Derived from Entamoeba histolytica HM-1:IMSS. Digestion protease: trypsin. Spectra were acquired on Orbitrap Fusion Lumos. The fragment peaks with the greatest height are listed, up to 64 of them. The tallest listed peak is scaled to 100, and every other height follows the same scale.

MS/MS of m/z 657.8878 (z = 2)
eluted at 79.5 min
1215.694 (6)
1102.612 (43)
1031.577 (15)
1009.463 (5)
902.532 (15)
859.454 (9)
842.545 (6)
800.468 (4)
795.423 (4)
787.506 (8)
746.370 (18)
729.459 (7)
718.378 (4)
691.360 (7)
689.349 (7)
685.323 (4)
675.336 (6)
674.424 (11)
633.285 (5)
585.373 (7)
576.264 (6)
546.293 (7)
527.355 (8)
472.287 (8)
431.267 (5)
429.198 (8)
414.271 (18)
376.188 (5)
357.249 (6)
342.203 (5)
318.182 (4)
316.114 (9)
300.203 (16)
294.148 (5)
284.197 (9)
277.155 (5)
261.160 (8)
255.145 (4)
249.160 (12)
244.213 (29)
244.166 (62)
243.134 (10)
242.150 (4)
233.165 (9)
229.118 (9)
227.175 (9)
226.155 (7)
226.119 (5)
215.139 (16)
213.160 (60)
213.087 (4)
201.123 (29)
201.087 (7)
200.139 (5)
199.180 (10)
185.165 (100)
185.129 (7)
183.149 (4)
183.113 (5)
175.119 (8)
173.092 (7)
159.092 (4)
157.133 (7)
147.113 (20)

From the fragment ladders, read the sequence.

Converting the precursor at m/z 657.8878 (2+) to neutral mass gives 1313.761 Da.

Here is the y series, read from the C-terminus and starting from water plus a proton (19.018):
y1 147.113: +128.095 = K
y2 244.166: +97.053 = P
y3 357.249: +113.083 = L/I
y4 414.271: +57.022 = G
y5 527.355: +113.084 = L/I
y6 674.424: +147.069 = F
y7 787.506: +113.082 = L/I
y8 902.532: +115.026 = D
y9 1031.577: +129.045 = E
y10 1102.612: +71.035 = A
y11 1215.694: +113.082 = L/I
Intact peptide (MH+) less the final y ion: 99.07 = V

b ions read from the N-terminal end; the starting point is a proton (1.007):
b2 213.160: +212.153 = a mass that would fit L/I + V
b3 284.197: +71.037 = A

Spectrum assigned to VLAEDLFIGIPK (calc. 1313.759 Da). The steps do not tell L from I, so the letters chosen there are not shown by the ladders.

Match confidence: 99%
Identified fragments: 147.113 is y1, 157.133 is internal LA-CO, 173.092 is internal AE-CO, 185.129 is internal LA, 185.165 is a2, 201.087 is internal AE, 201.123 is internal DL-CO, 213.160 is b2, 226.155 is y2-H2O, 229.118 is internal DL, 233.165 is internal LF-CO, 244.166 is y2, 261.160 is internal LF, 284.197 is b3, 316.114 is internal AED, 318.182 is internal FIG, 357.249 is y3, 376.188 is internal DLF, 414.271 is y4, 429.198 is internal LAED, 431.267 is internal LFIG, 527.355 is y5, 674.424 is y6, 787.506 is y7, 902.532 is y8, 1031.577 is y9, 1102.612 is y10, 1215.694 is y11